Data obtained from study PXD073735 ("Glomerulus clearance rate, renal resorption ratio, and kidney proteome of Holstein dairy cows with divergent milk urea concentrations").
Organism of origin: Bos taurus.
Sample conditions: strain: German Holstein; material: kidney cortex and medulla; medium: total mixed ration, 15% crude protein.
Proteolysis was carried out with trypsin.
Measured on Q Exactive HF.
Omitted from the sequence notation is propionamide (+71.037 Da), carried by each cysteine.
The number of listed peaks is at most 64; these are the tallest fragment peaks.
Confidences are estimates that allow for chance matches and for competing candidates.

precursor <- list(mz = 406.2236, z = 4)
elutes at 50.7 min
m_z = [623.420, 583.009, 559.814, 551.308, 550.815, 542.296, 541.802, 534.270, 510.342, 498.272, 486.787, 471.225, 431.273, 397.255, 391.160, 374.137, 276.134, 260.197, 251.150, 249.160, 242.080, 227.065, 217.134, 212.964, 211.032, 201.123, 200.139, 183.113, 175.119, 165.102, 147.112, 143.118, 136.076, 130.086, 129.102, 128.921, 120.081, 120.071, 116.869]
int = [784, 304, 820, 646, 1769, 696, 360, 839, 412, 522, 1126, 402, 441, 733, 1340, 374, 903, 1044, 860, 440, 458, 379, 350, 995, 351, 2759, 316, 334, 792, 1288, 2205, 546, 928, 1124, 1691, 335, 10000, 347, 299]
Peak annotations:
mz,ion
147.11,y1 +K
260.20,y2 +I
397.26,y3 +H
510.34,y4 +I
623.42,y5 +L
431.27,y7 2+ +TH
559.81,y9 2+ +EQ
276.13,b2 +FQ
391.16,b3 +D
129.10,y1-H2O
130.09,y1-NH3
486.79,y8-NH3 2+
550.82,y9-H2O 2+
551.31,y9-NH3 2+
374.14,b3-NH3
251.15,HL internal
120.08,imm. F
Candidates:
1) FQDIEQTHLIHIK (prob. 0.99)
Modified residues: none
Formula: C74H116N20O21
Intensity explained: 65%
Bond coverage: 9 of 12
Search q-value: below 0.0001
Source protein: F-BAR domain only protein 2 (FCHO2, A0A3Q1NNG9)
Observed mass: 1620.865 Da
Stretches of unproven order: F1-Q2, E5-Q6, T7-H8